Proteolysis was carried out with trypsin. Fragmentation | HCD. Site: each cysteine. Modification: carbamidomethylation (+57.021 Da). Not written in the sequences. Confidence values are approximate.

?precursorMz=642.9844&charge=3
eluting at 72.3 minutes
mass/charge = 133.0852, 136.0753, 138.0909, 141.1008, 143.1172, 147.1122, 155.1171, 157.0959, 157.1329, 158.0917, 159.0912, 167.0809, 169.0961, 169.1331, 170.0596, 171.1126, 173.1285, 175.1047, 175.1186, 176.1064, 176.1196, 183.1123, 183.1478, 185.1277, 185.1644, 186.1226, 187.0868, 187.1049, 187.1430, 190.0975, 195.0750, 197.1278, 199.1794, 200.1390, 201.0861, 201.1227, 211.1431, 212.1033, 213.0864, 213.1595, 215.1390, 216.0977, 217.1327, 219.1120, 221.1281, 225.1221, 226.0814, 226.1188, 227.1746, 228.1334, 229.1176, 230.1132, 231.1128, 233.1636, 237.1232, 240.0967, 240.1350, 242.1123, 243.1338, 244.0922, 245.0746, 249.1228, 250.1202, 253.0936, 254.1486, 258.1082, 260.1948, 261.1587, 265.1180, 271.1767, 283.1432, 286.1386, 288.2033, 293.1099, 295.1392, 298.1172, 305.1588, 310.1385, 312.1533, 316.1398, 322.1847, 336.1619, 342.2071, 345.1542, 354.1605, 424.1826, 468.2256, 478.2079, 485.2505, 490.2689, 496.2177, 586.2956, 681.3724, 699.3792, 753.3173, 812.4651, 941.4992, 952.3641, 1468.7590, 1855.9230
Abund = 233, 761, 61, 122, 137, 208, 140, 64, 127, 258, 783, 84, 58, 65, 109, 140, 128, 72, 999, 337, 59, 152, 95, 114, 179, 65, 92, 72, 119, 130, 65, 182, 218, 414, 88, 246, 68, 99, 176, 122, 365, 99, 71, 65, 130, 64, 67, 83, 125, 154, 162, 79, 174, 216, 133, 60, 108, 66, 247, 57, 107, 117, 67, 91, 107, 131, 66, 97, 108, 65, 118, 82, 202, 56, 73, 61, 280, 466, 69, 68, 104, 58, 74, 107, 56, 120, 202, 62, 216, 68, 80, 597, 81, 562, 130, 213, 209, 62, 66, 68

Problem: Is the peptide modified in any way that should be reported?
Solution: Nope.

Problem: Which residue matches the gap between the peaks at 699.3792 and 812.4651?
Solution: Delta = 113.0859; match: leucine or isoleucine (L/I) (residue mass 113.0841).

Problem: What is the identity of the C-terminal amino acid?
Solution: That is arginine (R).

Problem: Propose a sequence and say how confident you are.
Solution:
#1 FTNPPDWQEILTYFR | confident, 99%

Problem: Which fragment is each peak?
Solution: 175.1186 [y1], 159.0912 [Imm-W], 136.0753 [Imm-Y], 586.2956 [y4], 699.3792 [y5], 310.1385 [internal PPD], 305.1588 [y2-NH3], 158.0917 [y1-NH3], 485.2505 [y3], 812.4651 [y6], 941.4992 [y7], 468.2256 [y3-NH3], 231.1128 [b2-H2O], 221.1281 [a2], 753.3173 [internal PPDWQE], 424.1826 [internal NPPD], 249.1228 [b2], 345.1542 [b3-H2O], 322.1847 [y2], 681.3724 [y5-H2O], 496.2177 [internal PPDW], 176.1196 [y1 M+1]